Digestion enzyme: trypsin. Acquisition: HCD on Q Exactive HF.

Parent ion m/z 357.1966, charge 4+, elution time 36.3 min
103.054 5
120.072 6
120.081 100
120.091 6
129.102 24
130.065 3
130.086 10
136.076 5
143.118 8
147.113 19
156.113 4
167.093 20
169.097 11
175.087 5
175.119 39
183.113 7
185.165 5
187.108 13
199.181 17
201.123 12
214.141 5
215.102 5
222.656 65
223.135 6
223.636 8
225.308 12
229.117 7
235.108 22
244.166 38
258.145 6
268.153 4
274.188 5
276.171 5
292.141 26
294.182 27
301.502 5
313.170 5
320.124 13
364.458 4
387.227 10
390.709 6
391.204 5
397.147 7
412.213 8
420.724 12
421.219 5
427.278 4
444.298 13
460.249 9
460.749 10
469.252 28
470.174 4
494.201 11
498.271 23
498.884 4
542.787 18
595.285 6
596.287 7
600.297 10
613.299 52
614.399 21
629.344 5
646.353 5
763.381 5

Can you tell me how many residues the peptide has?
11 residues long.

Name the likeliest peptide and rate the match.
ILDFPH[+57.0215]SDLRR 0.85; else ILDFPHSD[+57.0215]LRR 0.05
Positional isomers that this scan does not fully resolve.

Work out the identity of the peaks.
* 120.081 = immonium F
* 222.656 = y3++
* 175.119 = y1
* 469.252 = y7++
* 542.787 = y8++
* 199.181 = a2
* 444.298 = y3
* 420.724 = y6++
* 494.201 = internal-PH[+57.0215]SD
* 600.297 = y9++
* 460.749 = y7-H2O++ iso1
* 460.249 = y7-H2O++
* 412.213 = y6-NH3++
* 397.147 = internal-H[+57.0215]SD
* 390.709 = b6++
* 646.353 = y5
* 629.344 = y5-NH3
* 313.170 = y7+++
* 763.381 = internal-PH[+57.0215]SDLR
* 214.141 = y3-NH3++
* 427.278 = y3-NH3